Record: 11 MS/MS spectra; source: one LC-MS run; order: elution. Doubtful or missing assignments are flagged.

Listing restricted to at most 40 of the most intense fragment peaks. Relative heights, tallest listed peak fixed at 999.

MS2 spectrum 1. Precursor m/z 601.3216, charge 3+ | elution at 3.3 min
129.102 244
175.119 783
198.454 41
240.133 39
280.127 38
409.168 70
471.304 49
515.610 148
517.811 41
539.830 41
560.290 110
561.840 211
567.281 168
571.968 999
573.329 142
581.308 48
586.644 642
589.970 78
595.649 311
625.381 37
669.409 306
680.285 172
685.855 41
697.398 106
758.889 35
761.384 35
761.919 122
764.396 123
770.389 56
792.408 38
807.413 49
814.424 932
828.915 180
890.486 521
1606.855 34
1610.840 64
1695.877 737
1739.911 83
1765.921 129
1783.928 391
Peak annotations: 175.119 y1, 471.304 y4, 669.409 y6, 561.840 y10^2, 697.398 y13^2, 761.919 y14^2, 280.127 b2, 409.168 b3, 680.285 b6, 567.281 b10^2, 814.424 b15^2, 828.915 y15-NH3^2, 595.649 precursor-NH3^3
Sequences that fit:
1. KEEAAETPVRPTPAKR and a sodium ion in place of a proton (+21.982 Da), position not fixed by the fragments, 0.40
Precursor neutral mass: 1800.943 Da

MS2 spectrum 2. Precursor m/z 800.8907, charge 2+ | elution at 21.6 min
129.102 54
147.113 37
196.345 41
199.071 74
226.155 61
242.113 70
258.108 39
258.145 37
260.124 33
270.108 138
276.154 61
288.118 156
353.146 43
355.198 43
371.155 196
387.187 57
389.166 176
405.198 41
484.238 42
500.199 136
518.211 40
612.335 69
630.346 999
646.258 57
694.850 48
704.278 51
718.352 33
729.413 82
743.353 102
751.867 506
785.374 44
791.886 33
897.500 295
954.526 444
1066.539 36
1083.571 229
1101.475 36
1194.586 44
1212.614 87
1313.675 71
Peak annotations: 147.113 y1, 276.154 y2, 405.198 y3, 630.346 y5, 129.102 y1-H2O, 258.145 y2-H2O, 387.187 y3-H2O, 484.238 y4-H2O, 612.335 y5-H2O, 791.886 precursor-H2O^2, 355.198 int. EPK
Sequences that fit:
1. TEEPKQEEKPEEK, 0.40
Precursor neutral mass: 1599.767 Da

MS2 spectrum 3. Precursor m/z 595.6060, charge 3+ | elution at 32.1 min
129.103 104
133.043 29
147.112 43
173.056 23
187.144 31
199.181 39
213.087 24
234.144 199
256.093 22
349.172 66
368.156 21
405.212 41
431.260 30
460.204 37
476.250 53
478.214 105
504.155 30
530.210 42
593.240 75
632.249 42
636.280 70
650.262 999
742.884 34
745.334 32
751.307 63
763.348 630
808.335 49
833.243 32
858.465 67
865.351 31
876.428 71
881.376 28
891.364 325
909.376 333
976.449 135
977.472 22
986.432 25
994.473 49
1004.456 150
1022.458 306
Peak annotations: 147.112 y1, 234.144 y2, 349.172 y3, 478.214 y4, 593.240 y5, 650.262 y6, 763.348 y7, 876.428 y8, 977.472 y9, 405.212 b3, 476.250 b4, 636.280 b5, 751.307 b6, 808.335 b7, 909.376 b8, 1022.458 b9, 129.103 y1-H2O, 460.204 y4-H2O, 632.249 y6-H2O, 745.334 y7-H2O, 891.364 b8-H2O, 1004.456 b9-H2O, 881.376 a8, 173.056 int. N(deam)G, 133.043 Imm-C(cam)
Sequences that fit:
1. KEFAC(cam)N(deam)GTIIGDEDSK, 0.99
Intensity explained: 86%
Bonds covered: 13 of 15
Species: Sordaria macrospora
Precursor neutral mass: 1783.796 Da
Residues whose order the peaks leave open: K1-F3

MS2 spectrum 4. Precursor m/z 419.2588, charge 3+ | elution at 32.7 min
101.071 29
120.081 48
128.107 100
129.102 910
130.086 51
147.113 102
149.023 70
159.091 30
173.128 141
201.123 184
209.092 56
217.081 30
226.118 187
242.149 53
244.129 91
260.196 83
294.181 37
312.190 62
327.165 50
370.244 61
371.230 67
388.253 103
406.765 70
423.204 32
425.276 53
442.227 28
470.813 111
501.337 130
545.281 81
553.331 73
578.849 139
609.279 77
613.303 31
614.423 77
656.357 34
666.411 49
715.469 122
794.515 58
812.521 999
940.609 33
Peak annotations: 147.113 y1, 260.196 y2, 388.253 y3, 501.337 y4, 614.423 y5, 715.469 y6, 812.521 y7, 406.765 y7^2, 940.609 y8, 470.813 y8^2, 578.849 y10^2, 201.123 b2, 129.102 y1-H2O, 130.086 y1-NH3, 370.244 y3-H2O, 371.230 y3-NH3, 794.515 y7-H2O, 173.128 a2, 217.081 int. TD, 242.149 int. IQ, 244.129 int. DK, 294.181 int. PTL-H2O, 312.190 int. PTL, 425.276 int. PTLI, 442.227 int. TDKP, 553.331 int. PTLIQ, 101.071 Imm-Q
Sequences that fit:
1. VTDKPTLIQLK, 0.99
Intensity explained: 82%
Bonds covered: 10 of 10
Species: Sordaria macrospora
Precursor neutral mass: 1254.755 Da
Residues whose order the peaks leave open: none

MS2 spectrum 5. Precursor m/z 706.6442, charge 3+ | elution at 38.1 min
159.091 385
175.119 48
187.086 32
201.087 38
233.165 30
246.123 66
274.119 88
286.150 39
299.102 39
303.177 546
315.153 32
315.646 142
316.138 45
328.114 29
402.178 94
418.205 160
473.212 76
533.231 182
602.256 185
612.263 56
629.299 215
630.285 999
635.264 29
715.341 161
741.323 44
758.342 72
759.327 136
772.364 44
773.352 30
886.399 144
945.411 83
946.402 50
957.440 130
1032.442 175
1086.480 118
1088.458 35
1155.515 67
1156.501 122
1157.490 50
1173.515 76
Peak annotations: 175.119 y1, 303.177 y2, 418.205 y3, 533.231 y4, 630.285 y5, 315.646 y5^2, 759.327 y6, 945.411 y7, 1032.442 y8, 402.178 b3, 473.212 b4, 602.256 b5, 715.341 b6, 772.364 b7, 886.399 b8, 957.440 b9, 1086.480 b10, 1173.515 b11, 286.150 y2-NH3, 741.323 y6-H2O, 1155.515 b11-H2O, 1156.501 b11-NH3, 201.087 int. AE, 246.123 int. SW-CO, 274.119 int. SW, 328.114 int. PN(deam)D, 159.091 Imm-W
Sequences that fit:
1. TYHAEIGNAESWEPN(deam)DQR, 0.99
Intensity explained: 86%
Bonds covered: 15 of 17
Species: Sordaria macrospora
Precursor neutral mass: 2116.911 Da
Residues whose order the peaks leave open: T1-H3

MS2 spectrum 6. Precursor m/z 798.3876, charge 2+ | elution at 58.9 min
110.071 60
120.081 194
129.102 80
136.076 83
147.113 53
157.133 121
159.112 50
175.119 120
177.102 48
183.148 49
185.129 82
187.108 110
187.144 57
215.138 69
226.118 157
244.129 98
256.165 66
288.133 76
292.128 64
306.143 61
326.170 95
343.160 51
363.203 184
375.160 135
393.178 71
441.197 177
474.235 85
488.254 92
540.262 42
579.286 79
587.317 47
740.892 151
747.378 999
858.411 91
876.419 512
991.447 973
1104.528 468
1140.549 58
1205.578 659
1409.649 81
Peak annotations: 175.119 y1, 579.286 y5, 747.378 y7, 876.419 y8, 991.447 y9, 1104.528 y10, 1205.578 y11, 187.108 b2, 244.129 b3, 858.411 y8-H2O, 226.118 b3-H2O, 474.235 b5-H2O, 587.317 b6-H2O, 159.112 a2, 187.144 int. TI-CO, 215.138 int. TI, 288.133 int. GFT-H2O, 292.128 int. SGF, 306.143 int. GFT, 393.178 int. SGFT, 120.081 Imm-F
Sequences that fit:
1. VSGFTIDEPAGFAER, 0.99
Intensity explained: 75%
Bonds covered: 9 of 14
Species: Sordaria macrospora
Precursor neutral mass: 1594.761 Da
Residues whose order the peaks leave open: V1-S2, P9-A10, G11-E14

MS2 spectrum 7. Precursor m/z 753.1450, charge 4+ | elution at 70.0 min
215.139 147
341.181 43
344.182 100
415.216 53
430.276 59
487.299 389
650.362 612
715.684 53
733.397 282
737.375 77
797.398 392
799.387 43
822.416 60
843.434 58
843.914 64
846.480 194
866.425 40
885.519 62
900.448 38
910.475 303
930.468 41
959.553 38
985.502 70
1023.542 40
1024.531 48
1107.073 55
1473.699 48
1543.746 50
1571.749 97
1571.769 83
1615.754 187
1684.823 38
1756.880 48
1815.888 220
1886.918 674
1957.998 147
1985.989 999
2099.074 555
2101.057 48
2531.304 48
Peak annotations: 430.276 y4, 487.299 y5, 650.362 y6, 797.398 y7, 910.475 y8, 215.139 b2, 344.182 b3, 415.216 b4, 737.375 b14^2, 1815.888 b17, 1886.918 b18, 1985.989 b19, 2099.074 b20, 733.397 y7-CH4SO, 846.480 y8-CH4SO, 1957.998 a19, 341.181 int. PDK
Sequences that fit:
1. TLEAPDKGTAFADRVNEAVIIM(ox)YGALAR isolated at M+1, 0.99
Intensity explained: 79%
Bonds covered: 12 of 27
Species: Sordaria macrospora
Precursor neutral mass: 3008.551 Da (M+1 peak)
Residues whose order the peaks leave open: T1-L2, P5-R14, V15-E17, A25-R28

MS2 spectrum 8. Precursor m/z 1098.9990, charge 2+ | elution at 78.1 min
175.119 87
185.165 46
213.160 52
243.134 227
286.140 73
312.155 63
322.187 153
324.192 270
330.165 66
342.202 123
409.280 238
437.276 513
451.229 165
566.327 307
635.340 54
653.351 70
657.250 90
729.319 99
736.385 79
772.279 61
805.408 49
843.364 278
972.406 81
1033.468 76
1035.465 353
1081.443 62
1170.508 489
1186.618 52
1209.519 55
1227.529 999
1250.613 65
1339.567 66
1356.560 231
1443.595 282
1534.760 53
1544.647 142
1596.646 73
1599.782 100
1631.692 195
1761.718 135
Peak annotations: no assignments
Sequences that fit: not identified
Precursor neutral mass: 2195.983 Da

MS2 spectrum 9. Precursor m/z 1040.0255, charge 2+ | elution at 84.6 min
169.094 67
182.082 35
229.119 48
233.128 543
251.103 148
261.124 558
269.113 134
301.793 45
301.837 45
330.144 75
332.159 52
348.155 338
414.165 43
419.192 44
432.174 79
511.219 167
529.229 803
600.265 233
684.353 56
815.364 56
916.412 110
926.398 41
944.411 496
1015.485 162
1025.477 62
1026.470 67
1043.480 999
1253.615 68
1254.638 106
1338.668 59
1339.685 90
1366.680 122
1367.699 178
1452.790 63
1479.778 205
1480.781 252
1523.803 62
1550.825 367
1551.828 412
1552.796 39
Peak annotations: 182.082 y1, 269.113 y2, 432.174 y3, 529.229 y4, 600.265 y5, 229.119 b2, 944.411 b8, 1043.480 b9, 1253.615 b11, 1479.778 b13, 1550.825 b14, 251.103 y2-H2O, 414.165 y3-H2O, 511.219 y4-H2O, 926.398 b8-H2O, 1025.477 b9-H2O, 916.412 a8, 1015.485 a9, 233.128 int. PY-CO, 261.124 int. PY, 330.144 int. PYS-H2O, 332.159 int. APY, 348.155 int. PYS, 419.192 int. APYS, 1480.781 b13+i, 1551.828 b14+i
Sequences that fit:
1. VEEGQTYHVPLLLAPYSY, 0.99
Intensity explained: 86%
Bonds covered: 9 of 17
Species: Sordaria macrospora
Precursor neutral mass: 2078.036 Da
Residues whose order the peaks leave open: V1-E2, E3-H8, P10-L11

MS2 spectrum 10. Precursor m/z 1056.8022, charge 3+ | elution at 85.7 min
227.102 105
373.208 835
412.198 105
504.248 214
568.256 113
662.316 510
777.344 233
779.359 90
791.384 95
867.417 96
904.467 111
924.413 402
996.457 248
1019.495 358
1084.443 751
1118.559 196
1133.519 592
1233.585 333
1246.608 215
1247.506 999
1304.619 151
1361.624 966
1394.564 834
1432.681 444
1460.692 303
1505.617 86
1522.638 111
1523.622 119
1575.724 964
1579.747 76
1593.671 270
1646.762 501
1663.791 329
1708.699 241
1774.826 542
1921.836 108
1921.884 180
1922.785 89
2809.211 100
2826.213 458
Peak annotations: 373.208 y3, 504.248 y4, 662.316 y6, 777.344 y7, 924.413 y8, 1084.443 y9, 1247.506 y10, 1394.564 y11, 1522.638 y12, 1593.671 y13, 1708.699 y14, 1922.785 y16, 568.256 b6, 867.417 b8, 996.457 b9, 1133.519 b10, 1246.608 b11, 1361.624 b12, 1460.692 b13, 1575.724 b14, 1646.762 b15, 1774.826 b16, 1921.884 b17, 1505.617 y12-NH3, 2809.211 y24-NH3, 779.359 b14-H2O^2, 227.102 int. PE, 412.198 int. PGAW
Sequences that fit:
1. C(pyrocam)AKPGAWIEHLDVDAQFYC(cam)FDGTMPEK, 0.70
Precursor neutral mass: 3167.385 Da

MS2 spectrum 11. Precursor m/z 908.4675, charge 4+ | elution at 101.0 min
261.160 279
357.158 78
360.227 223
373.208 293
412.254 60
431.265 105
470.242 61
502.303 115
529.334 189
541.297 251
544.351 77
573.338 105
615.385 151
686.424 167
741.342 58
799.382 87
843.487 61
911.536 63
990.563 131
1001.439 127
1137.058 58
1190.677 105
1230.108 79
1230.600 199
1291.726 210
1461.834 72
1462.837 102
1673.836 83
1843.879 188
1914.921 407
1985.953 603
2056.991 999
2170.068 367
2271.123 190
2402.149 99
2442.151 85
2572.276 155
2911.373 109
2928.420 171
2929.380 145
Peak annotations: 373.208 y3, 541.297 y5, 799.382 y7, 1001.439 y9, 1843.879 y16, 1914.921 y17, 1985.953 y18, 2056.991 y19, 2170.068 y20, 2271.123 y21, 2402.149 y22, 1230.108 y23^2, 2572.276 y24, 261.160 b2, 360.227 b3, 544.351 b5, 615.385 b6, 686.424 b7, 911.536 b9, 2442.151 y23-NH3, 431.265 int. FVLA, 1230.600 y23^2+i
Sequences that fit:
1. IFVLAAAPQM(ox)LGMTLAAANRPITNFSDEEPAPEK isolated at M+1, 0.85
2. IFVLAAAPQMLGM(ox)TLAAANRPITNFSDEEPAPEK isolated at M+1, 0.10
Positional isomers that this scan does not fully resolve.
Intensity explained: 73%
Bonds covered: 19 of 33
Species: Sordaria macrospora
Precursor neutral mass: 3629.841 Da (M+1 peak)
Residues whose order the peaks leave open: I1-F2, L4-A5, P8-Q9, N19-F25, S26-D27, P30-A31, P32-K34

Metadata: Sample species: Sordaria macrospora. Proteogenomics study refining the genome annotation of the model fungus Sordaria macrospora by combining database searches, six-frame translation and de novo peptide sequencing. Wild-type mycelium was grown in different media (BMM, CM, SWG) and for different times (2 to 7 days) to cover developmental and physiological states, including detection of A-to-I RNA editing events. Sample details: strain: R19027 (wild type); genotype: wild type; genome: PRJNA391581; material: mycelium; time: 7 days; medium: BMM liquid medium; method: trypsin digestion, pH 8. Digestion was done with trypsin.